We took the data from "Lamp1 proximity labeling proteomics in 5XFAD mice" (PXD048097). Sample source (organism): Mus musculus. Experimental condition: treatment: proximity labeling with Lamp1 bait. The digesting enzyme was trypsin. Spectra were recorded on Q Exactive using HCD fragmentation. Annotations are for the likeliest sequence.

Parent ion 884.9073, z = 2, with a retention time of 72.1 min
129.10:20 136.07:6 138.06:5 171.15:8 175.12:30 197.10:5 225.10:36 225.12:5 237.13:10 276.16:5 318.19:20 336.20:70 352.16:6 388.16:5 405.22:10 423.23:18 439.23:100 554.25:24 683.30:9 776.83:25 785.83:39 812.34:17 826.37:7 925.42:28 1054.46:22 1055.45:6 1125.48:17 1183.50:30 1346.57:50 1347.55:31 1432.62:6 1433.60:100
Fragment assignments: 175.12 -> y1 +R, 276.16 -> y2 +T, 439.23 -> y3 +Y, 554.25 -> y4 +N[Deamidated], 683.30 -> y5 +E, 812.34 -> y6 +E, 925.42 -> y7 +L, 1054.46 -> y8 +E, 1183.50 -> y9 +E, 1346.57 -> y10 +Y, 1433.60 -> y11 +S, 785.83 -> y12²⁺ +H, 336.20 -> b3 +VVH, 423.23 -> b4 +S, 776.83 -> y12-H2O²⁺, 318.19 -> b3-H2O, 405.22 -> b4-H2O, 826.37 -> b7-H2O, 171.15 -> a2, 197.10 -> internal HS-CO, 225.10 -> internal HS, 237.13 -> internal VH, 388.16 -> internal HSY, 136.07 -> imm(Y)
Putative peptide: VVHSYEELEEN[Deamidated]YTR (prob. 0.99)
PTMs: deamidation on N11 | Molecular formula: C77H113N19O29 | Calculated mass: 1767.7952 Da | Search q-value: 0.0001 | Order taken from the database: none